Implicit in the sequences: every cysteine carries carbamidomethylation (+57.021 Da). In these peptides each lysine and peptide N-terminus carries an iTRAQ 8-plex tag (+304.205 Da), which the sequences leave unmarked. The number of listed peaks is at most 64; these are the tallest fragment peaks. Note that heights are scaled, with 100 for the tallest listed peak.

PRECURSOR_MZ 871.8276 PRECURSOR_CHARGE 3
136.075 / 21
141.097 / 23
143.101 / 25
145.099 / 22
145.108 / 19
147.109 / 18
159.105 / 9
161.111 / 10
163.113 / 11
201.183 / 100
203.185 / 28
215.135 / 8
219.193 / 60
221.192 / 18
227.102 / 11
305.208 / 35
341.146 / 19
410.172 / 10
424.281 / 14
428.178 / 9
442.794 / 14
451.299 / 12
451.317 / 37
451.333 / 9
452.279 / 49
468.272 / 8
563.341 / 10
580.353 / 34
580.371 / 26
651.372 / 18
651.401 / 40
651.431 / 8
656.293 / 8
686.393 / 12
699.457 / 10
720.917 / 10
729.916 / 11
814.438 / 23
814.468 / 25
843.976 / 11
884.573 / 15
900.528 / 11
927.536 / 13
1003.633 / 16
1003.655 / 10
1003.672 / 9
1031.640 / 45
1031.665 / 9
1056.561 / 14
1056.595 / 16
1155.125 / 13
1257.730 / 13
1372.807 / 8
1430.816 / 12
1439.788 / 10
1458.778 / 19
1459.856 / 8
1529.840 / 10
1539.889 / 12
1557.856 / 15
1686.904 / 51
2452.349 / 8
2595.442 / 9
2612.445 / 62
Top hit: FKFPENSVELYAEK 0.99
Mods: only the fixed ones; Theoretical neutral mass: 2612.4618 Da; Precursor error: -0.3 ppm; Cleavages seen: 12 of 13; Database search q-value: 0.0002; Neutral mass: 2612.461 Da; Order not fixed by the main ion series: P4-E5
Peak assignments: 136.08 immonium Y, 341.15 internal PEN, 424.28 a1, 428.18 internal PENS, 442.79 b2(2+), 451.32 y1, 452.28 b1, 563.34 y2-NH3, 580.35 y2, 651.40 y3, 686.39 b6(2+), 720.92 b7-H2O(2+), 729.92 b7(2+), 814.47 y4, 843.98 b9(2+), 884.57 b2, 900.53 b10(2+), 927.54 y5, 1003.66 a3, 1031.64 b3, 1056.60 y6, 1257.73 b5, 1539.89 b8-H2O, 1686.90 b9

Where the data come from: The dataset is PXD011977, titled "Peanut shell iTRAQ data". Taxon: Arachis hypogaea. The sample: run type: fraction series; material: shell; extract: high-pH reversed-phase peptide fraction; itraq channels: mixed treatment conditions. Proteins were cut into peptides with trypsin. The data come from TripleTOF 5600.